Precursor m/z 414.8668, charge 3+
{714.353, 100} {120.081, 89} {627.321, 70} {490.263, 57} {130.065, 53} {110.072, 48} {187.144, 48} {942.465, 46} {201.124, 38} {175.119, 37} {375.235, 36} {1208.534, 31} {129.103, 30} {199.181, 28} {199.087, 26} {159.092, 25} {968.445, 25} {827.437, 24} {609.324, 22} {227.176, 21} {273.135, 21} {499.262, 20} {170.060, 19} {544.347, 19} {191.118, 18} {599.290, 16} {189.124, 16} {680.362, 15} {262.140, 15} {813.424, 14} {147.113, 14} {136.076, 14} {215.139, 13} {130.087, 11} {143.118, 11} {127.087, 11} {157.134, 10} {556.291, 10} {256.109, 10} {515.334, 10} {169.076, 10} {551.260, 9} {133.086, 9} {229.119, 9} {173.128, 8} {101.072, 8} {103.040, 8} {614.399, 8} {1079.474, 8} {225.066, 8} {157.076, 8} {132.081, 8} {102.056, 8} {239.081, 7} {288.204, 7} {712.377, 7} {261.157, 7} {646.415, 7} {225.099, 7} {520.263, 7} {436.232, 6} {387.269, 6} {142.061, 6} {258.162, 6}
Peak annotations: 110.07 Imm-H, 159.09 Imm-W, 175.12 y1, 273.14 a2, 375.24 y3, 490.26 y4, 627.32 y5, 714.35 y6, 827.44 y7, 942.47 y8
Sequences that fit:
#1 NWDISHDLSR [high, 98%]
Calculated mass: 1241.5789 Da | Cleavages seen: 7 of 9 | From protein: Protein kinase, putative (Tb11.01.5650, Q382D0) | Organism: Trypanosoma brucei | Order not shown by the fragments: N1-W2, L8-S9

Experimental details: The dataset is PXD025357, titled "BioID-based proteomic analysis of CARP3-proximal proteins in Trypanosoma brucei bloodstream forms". organism=Trypanosoma brucei. Sample conditions: material: cells; time: bloodstream form. The peptides result from digestion with trypsin. Instrument = Q Exactive. Note that fragments of known charge are reported as if singly charged.